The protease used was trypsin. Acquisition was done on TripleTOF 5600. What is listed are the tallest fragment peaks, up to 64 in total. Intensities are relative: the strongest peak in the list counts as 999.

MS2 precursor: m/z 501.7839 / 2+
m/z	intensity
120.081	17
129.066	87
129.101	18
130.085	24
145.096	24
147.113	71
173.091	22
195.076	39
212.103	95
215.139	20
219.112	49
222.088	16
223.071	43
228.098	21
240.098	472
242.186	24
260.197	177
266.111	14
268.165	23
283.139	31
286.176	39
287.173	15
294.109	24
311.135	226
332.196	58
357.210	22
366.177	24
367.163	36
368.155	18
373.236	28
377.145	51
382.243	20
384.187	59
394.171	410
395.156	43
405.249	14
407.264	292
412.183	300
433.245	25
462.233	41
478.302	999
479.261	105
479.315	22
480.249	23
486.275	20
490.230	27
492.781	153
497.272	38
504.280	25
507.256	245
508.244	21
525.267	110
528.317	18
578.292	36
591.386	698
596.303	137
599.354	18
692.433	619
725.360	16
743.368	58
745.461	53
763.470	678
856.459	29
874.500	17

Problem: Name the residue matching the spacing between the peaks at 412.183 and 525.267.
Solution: The gap is 113.084, which matches leucine or isoleucine (L/I), residue mass 113.084.

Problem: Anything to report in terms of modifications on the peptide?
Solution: Yes, list cyclisation to pyroglutamate on the N-terminus.

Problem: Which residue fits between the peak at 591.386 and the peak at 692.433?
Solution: That is a gap of 101.047, so it matches threonine (T) (residue mass 101.048).

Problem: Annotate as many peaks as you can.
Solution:
y1 +K 147.11
y2 +L 260.20
y3 +F 407.26
y4 +A 478.30
y5 +I 591.39
y6 +T 692.43
y7 +A 763.47
y7^2+ 382.24
b2 +[-17.0265]-QQ 240.10
b3 +A 311.14
b4 +T 412.18
b5 +I 525.27
b6 +A 596.30
b7 +F 743.37
b8 +L 856.46
y1-18 129.10
y1-17 130.09
y2-18 242.19
y7-18 745.46
y7-18^2+ 373.24
y8-17 874.50
b2-18 222.09
b2-17 223.07
b3-17 294.11
b4-18 394.17
b4-17 395.16
b5-18 507.26
b5-17 508.24
b6-18 578.29
b7-18 725.36
a2 212.10
a3 283.14
a4 384.19
a5 497.27
prec-18^2+ 492.78
internal AT-28 145.10
internal AT 173.09
internal TI 215.14
internal AF 219.11
internal ATI-18 268.17
internal ATI 286.18
internal IAF 332.20
internal ATIA 357.21
internal TIAF 433.25
imm. F 120.08

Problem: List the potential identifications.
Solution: [-17.0265]-QQATIAFLK
Posterior probability: 99%

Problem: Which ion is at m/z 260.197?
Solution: The identity of the m/z 260.197 peak is y2: the last 2 residues (LK), charge 1+.

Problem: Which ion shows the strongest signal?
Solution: The peak at m/z 478.302 is y4: the last 4 residues (AFLK), charge 1+.

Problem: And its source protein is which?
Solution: Leucine zipper protein 2 (LUZP2, A0A8D0WZU1), residues 108 to 116.